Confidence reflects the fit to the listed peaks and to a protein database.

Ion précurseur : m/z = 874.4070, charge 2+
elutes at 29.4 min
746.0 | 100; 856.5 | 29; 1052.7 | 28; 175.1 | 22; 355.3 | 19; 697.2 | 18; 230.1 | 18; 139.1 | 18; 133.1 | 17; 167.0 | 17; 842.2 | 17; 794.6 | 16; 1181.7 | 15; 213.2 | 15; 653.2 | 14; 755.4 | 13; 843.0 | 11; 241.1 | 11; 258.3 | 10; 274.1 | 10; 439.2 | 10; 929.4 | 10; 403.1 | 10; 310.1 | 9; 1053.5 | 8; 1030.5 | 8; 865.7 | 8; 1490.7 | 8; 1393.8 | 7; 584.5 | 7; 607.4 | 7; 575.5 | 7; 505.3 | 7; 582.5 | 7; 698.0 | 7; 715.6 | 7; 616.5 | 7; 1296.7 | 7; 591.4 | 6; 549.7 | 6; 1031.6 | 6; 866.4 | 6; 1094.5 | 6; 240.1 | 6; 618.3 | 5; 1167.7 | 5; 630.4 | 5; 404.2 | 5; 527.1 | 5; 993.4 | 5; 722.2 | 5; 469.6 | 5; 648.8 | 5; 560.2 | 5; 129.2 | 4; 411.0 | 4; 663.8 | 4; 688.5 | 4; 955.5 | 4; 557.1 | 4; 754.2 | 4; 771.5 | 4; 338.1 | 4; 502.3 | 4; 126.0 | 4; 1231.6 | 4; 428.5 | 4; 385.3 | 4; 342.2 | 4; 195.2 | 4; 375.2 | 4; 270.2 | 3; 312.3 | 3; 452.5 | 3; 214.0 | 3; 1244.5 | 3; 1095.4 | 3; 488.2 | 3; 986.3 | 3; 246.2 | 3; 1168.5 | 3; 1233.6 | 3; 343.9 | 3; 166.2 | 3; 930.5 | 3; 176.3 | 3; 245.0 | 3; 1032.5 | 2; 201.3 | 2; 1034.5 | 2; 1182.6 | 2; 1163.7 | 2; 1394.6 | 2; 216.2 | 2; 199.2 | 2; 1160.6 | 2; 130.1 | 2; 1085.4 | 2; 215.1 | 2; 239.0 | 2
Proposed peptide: C[Carbamidomethyl]PPPDEPVTHLSGGER
P(correct): 0.99
PTMs: carbamidomethylation on C1
Cleavages seen: 12 of 15
Protein's organism: Mycolicibacterium smegmatis
Observed mass: 1746.799 Da
Peak identities: {"133.1": "a(1)", "175.1": "y(1)", "230.1": "a(2)", "240.1": "b(2)-H2O", "241.1": "b(2)-NH3", "258.3": "b(2)", "355.3": "b(3)", "505.3": "y(5)", "591.4": "y(11)^2", "618.3": "y(6)", "746.0": "y(14)^2", "755.4": "y(7)", "794.6": "y(15)^2", "856.5": "y(8)", "865.7": "precursor-H2O^2", "955.5": "y(9)", "1034.5": "y(10)-H2O", "1052.7": "y(10)", "1053.5": "y(10) 13C", "1163.7": "y(11)-H2O", "1181.7": "y(11)", "1182.6": "y(11) 13C", "1296.7": "y(12)", "1393.8": "y(13)", "1394.6": "y(13) 13C", "1490.7": "y(14)"}

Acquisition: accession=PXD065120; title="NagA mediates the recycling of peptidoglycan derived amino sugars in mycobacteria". This sample is of Mycolicibacterium smegmatis origin. Conditions of this sample: material: whole cells; medium: Middlebrook 7H9; time: mid-exponential phase (OD600 0.8); genotype: nagA deletion mutant. The digestion used trypsin. MS used: Orbitrap Fusion. Fragment m/z values are accurate only to about 0.5.